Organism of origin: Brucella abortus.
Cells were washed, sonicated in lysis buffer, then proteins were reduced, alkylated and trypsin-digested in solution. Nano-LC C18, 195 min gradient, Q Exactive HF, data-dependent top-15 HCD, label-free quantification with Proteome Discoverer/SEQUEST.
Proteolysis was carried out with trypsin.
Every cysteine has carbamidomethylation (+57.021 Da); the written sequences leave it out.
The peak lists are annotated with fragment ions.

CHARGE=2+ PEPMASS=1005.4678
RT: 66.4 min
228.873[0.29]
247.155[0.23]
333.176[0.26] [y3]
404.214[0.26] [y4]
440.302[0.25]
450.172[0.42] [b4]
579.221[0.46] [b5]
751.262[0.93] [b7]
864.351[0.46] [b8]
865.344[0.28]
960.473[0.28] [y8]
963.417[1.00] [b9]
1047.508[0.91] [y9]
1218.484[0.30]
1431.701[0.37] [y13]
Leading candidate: (-17.03)-QSNHEGDLVSWIQEAGEK (good)
Monoisotopic mass: 2008.9126 Da | Precursor error: +4.2 ppm | Intensity explained: 80% | Precursor neutral mass: 2008.921 Da | Order not fixed by the main ion series: Q1-H4, G6-D7, W11-E14, G16-K18